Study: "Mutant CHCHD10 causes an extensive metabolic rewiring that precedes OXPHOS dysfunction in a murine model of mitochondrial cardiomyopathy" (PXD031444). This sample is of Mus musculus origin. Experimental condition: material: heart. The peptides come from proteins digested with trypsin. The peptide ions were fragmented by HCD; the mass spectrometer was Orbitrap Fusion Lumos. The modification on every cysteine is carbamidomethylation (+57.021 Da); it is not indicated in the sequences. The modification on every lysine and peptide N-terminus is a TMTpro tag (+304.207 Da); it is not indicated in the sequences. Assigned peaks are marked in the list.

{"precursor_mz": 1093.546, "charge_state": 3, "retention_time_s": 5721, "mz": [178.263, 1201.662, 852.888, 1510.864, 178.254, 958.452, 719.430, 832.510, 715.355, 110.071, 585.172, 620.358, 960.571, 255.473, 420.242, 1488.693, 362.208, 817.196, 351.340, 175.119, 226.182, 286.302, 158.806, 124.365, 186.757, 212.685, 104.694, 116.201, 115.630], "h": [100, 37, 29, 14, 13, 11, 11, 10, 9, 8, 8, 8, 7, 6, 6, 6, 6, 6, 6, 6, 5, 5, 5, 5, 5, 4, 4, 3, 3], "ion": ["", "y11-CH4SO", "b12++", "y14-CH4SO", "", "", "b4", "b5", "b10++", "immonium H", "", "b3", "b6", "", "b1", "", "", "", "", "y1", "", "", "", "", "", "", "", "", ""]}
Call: DISVLQCHGDCDPLVPLM(+15.99)FGSLTVER
Estimated probability: 0.90
Lower-ranked matches: none
Elemental formula: C135[13C]7H229N35[15N]2O45S3; Calculated mass: 3277.6106 Da; Intensity explained: 42%; Bond coverage: 8 of 25; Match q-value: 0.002; Protein match: Acyl-protein thioesterase 1 (Lypla1, P97823); Residues: 163-188; Organism: Mus musculus; Observed mass: 3277.616 Da; Order not shown by the fragments: I2-S3, C7-D10, C11-D12, P13-E25